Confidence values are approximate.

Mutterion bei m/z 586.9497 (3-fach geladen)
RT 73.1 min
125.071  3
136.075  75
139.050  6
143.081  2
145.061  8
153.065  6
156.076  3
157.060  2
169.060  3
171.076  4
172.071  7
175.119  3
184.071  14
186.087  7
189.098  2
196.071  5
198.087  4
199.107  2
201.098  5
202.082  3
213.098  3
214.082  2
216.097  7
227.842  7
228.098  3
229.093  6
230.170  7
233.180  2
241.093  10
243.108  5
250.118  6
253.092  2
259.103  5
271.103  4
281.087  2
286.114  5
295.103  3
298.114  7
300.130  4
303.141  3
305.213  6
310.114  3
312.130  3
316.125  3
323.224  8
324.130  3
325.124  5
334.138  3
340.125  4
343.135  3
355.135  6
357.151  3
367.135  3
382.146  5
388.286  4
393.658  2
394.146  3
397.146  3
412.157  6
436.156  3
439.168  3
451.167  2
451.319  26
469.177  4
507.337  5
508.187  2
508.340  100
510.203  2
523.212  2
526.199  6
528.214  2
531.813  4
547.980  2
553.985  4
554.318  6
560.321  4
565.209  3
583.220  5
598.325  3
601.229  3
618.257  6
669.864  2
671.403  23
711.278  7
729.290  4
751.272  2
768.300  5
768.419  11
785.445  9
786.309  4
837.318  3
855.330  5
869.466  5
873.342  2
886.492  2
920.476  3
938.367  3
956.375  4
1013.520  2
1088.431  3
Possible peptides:
#1 GSGGGGGGGGQGSTNYGK[+304.2071]: very strong, 99%
Modifications: a TMTpro tag on K18; Calculated monoisotopic mass: 1757.8253 Da; Mass error: +1.1 ppm; Share of listed intensity explained: 65%; From protein: Isoform 3 of Heterogeneous nuclear ribonucleoprotein A/B (HNRNPAB, Q99729-3); Location: 254-271; Residues the ladder does not order: G1-S2
Marked peaks: y1 at 451.32; y2 at 508.34; y3 at 671.40; y4 at 785.45; y5 at 886.49; b2 at 145.06; b3 at 202.08; b4 at 259.10; b5 at 316.13; b10 at 601.23; b11 at 729.29; b12 at 786.31; b13 at 873.34; b15 at 1088.43; y4-NH3 at 768.42; y5-NH3 at 869.47; y7-NH3 at 1013.52; b3-H2O at 184.07; b4-H2O at 241.09; b5-H2O at 298.11; b6-H2O at 355.14; b7-H2O at 412.16; b8-H2O at 469.18; b9-H2O at 526.20; b10-H2O at 583.22; b11-H2O at 711.28; b12-H2O at 768.30; b13-H2O at 855.33; b14-H2O at 956.38; internal GGG at 172.07; internal GQ at 186.09; internal TN-H2O at 198.09; internal TN at 216.10; internal GGGG at 229.09; internal GGQ at 243.11; internal GGGQ at 300.13; imm(Y) at 136.08; intact tag at 305.21

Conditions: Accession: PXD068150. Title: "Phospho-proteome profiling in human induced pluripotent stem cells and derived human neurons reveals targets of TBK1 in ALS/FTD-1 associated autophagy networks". The sample comes from Homo sapiens. Sample details: method: TMTpro 18-plex, Orbitrap HCD MS2. Digest: trypsin. MS2 fragmentation method: HCD.